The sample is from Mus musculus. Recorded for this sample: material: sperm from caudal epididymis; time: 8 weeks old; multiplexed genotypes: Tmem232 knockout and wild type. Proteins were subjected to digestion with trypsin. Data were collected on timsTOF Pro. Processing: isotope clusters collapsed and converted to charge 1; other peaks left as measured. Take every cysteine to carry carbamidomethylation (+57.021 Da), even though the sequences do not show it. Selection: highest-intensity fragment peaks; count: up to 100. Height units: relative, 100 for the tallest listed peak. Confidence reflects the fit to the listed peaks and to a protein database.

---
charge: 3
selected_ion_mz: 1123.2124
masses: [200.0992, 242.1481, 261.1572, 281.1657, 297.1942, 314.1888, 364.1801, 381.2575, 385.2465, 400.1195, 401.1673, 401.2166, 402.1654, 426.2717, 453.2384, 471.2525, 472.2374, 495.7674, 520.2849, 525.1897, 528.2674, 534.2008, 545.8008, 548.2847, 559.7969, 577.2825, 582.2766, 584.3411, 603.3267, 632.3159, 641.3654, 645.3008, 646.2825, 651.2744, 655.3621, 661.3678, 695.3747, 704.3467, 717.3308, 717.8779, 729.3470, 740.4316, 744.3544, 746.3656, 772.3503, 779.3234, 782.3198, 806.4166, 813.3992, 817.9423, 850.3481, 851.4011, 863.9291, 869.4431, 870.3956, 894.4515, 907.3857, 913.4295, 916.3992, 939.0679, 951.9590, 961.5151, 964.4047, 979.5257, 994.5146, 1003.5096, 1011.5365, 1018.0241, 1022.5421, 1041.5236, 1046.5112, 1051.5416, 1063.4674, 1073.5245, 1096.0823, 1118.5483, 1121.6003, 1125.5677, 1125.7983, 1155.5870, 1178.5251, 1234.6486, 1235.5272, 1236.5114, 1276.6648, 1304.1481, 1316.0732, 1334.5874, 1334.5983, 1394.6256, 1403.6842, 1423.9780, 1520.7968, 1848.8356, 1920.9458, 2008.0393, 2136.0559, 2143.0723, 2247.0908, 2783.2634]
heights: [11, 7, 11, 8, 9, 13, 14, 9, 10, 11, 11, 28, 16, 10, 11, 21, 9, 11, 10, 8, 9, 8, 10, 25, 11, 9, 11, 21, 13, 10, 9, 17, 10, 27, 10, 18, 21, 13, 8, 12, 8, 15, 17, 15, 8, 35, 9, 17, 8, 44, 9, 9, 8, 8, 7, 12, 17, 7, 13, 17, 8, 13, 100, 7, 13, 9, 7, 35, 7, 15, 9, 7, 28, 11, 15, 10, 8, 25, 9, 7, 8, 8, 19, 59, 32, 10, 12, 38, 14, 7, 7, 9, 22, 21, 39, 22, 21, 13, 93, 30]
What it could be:
- SALQAIGVEAHQAIMIGDDIVGDVGGAQQCGMR: 0.99
Elemental formula: C139H231N43O48S3
Theoretical neutral mass: 3366.6119 Da
Precursor mass error: +1.0 ppm
Cleavages seen: 17 of 32
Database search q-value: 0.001
Annotation: {"651.2744": "y(5)", "779.3234": "y(6)", "907.3857": "y(8)", "964.4047": "y(9)", "1063.4674": "y(10)", "1178.5251": "y(11)", "1235.5272": "y(12)", "1334.5983": "y(13)", "471.2525": "b(5)", "584.3411": "b(6)", "641.3654": "b(7)", "740.4316": "b(8)", "603.3267": "b(12)++", "1276.6648": "b(13)", "695.3747": "b(14)++", "1520.7968": "b(15)", "1920.9458": "b(19)", "453.2384": "b(5)-H2O", "894.4515": "b(18)-H2O++", "951.9590": "b(19)-H2O++", "242.1481": "internal AIG", "401.1673": "internal IGDD", "426.2717": "internal LQAI"}